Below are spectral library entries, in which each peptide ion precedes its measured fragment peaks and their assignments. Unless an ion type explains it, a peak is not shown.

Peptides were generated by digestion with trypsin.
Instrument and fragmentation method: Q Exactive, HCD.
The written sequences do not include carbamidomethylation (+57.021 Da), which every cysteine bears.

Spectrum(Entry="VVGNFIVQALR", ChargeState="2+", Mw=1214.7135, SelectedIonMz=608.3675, mass_to_charge=np.array([84.045,86.097,101.072,120.081,129.103,157.097,157.134,171.149,175.119,185.129,199.144,228.134,256.166,271.140,288.204,319.141,359.240,418.208,487.301,586.368,699.452,846.526,960.567,1000.557,1017.585,1116.651]), intensity=np.array([8,100,7,29,36,13,13,90,23,9,39,13,7,5,8,7,7,5,15,39,33,17,7,7,74,4]), ion=["imm Q-NH3","imm L/I","imm Q","imm F","internal-VG-CO","internal-VG","internal-AL-CO","a(2)","y(1)","internal-AL","b(2)","internal-VQ","b(3)","internal-VGN","y(2)","internal-GNF","y(3)","internal-VGNF","y(4)","y(5)","y(6)","y(7)","y(8)","y(9)-NH3","y(9)","y(10)"])
Confidence: 99%

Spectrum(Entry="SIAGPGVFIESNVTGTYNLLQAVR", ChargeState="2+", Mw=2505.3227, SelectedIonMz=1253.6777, mass_to_charge=np.array([173.129,175.119,201.123,254.150,274.187,283.139,311.171,345.225,401.219,465.246,473.283,514.305,554.332,564.315,582.326,586.367,699.454,701.395,711.383,729.394,813.497,824.470,842.481,953.511,971.521,976.560,1077.609,1081.075,1089.583,1109.585,1118.093,1134.627,1153.615,1235.675,1244.667,1271.660,1334.744,1448.787,1535.819,1646.852,1647.850,1664.864,1777.944,1907.989,1925.022]), intensity=np.array([8,37,7,12,13,8,14,31,11,29,38,8,21,45,24,29,12,8,27,15,23,14,9,8,9,24,15,8,33,9,28,55,11,100,12,12,28,29,65,7,9,81,48,7,81]), ion=["a(2)","y(1)","b(2)","b(3)-H2O","y(2)","internal-AGPG","b(4)-H2O","y(3)","internal-PGVF","b(6)-H2O","y(4)","internal-PGVFI","a(7)","b(7)-H2O","b(7)","y(5)","y(6)","a(8)","b(8)-H2O","b(8)","y(7)","b(9)-H2O","b(9)","b(10)-H2O","b(10)","y(8)","y(9)","y(20)-NH3 2+","y(20) 2+","y(21)-NH3 2+","y(21) 2+","y(10)","y(22) 2+","y(11)","prec-H2O 2+","b(13)","y(12)","y(13)","y(14)","y(15)-H2O","y(15)-H2O 13C","y(15)","y(16)","y(17)-NH3","y(17)"])
Confidence: 90%

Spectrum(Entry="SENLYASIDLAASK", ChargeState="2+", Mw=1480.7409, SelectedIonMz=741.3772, mass_to_charge=np.array([102.056,129.103,130.087,136.076,147.113,189.087,217.082,331.125,416.215,444.210,604.337,732.871,804.450,875.487,1038.548,1151.635]), intensity=np.array([21,53,16,88,32,26,53,93,24,36,17,17,53,100,97,17]), ion=["imm E","y(1)-H2O","y(1)-NH3","imm Y","y(1)","a(2)","b(2)","b(3)","a(4)","b(4)","y(6)","prec-NH3 2+","y(8)","y(9)","y(10)","y(11)"])
Confidence: 99%

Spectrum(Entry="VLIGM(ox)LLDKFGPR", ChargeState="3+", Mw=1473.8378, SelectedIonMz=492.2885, mass_to_charge=np.array([120.081,143.118,171.113,175.119,185.165,199.180,205.064,213.160,227.175,284.197,318.148,329.194,416.737,421.569,431.233,473.279,476.263,514.801,543.309,546.798,566.303,575.308,599.851,604.358,622.842,631.850,656.393,688.392,719.383,832.467,945.549,1149.613]), intensity=np.array([8,12,13,6,87,15,6,39,4,4,12,10,2,3,7,7,11,5,32,12,3,66,73,15,2,100,11,20,21,19,12,5]), ion=["imm F","internal-IG-CO","internal-IG","y(1)","a(2)","internal-LI-CO","internal-GM(ox)","b(2)","internal-LI","internal-LIG","internal-IGM(ox)","y(3)","y(7) 2+","y(11) 3+","internal-LIGM(ox)","y(8) 2+","y(4)","y(9)-CH4SO 2+","y(10)-CH4SO 2+","y(9) 2+","y(10)-H2O 2+","y(10) 2+","y(11)-CH4SO 2+","y(5)","y(11)-H2O 2+","y(11) 2+","y(12)-CH4SO 2+","y(12) 2+","y(6)","y(7)","y(8)","y(10)"])
Confidence: 99%